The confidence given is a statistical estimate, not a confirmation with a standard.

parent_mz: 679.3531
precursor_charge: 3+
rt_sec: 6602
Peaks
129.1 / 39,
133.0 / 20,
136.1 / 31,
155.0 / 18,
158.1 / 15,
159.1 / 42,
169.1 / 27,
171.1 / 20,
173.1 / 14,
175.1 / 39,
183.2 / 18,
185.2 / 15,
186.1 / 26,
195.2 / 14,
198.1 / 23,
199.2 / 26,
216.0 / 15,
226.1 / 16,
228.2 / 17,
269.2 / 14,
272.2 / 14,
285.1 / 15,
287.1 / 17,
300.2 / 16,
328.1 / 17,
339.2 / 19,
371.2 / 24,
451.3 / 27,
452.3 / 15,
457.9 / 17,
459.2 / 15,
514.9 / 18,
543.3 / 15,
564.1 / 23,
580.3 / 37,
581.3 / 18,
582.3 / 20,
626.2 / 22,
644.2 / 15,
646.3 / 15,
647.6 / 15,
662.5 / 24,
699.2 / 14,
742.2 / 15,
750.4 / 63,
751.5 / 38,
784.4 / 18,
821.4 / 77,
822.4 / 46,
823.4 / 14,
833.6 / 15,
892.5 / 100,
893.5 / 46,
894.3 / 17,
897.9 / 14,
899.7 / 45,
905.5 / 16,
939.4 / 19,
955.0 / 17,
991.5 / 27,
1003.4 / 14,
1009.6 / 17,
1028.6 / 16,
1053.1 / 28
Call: GASASWELAATVAAAVEYLR, 99%
Chemical formula: C91H142N24O29; Calculated monoisotopic mass: 2035.0375 Da; Error: +0.0 ppm; Share of listed intensity explained: 48%; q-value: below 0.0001; Protein: Methylmalonyl-CoA mutase small subunit (mutA, A0QX35); Protein positions: 236-255; Taxon: Mycolicibacterium smegmatis; Observed mass: 2035.037 Da; Residues the ladder does not order: G1-A2, S5-A9, A10-T11, A15-V16, Y18-L19
Interpreted peaks: 129.1 b2, 136.1 immonium Y, 158.1 y1-17, 159.1 immonium W, 175.1 y1, 198.1 b3-18, 216.0 b3, 287.1 b4, 451.3 y3, 580.3 y4, 581.3 y4 isotope, 582.3 y11^2+, 750.4 y6, 751.5 y6 isotope, 784.4 b8-18 or b17-18^2+, 821.4 y7, 822.4 y7 isotope, 892.5 y8, 893.5 y8 isotope, 991.5 y9

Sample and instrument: In terms of species, the sample is from Mycolicibacterium smegmatis. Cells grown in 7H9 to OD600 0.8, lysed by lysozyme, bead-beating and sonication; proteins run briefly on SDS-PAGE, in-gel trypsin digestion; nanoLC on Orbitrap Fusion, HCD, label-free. Sample conditions: material: whole cells; medium: Middlebrook 7H9; time: mid-exponential phase (OD600 0.8); genotype: nagA deletion mutant. The digestion used trypsin. The peptides were measured on Orbitrap Fusion. Fragment m/z values are accurate only to about 0.5.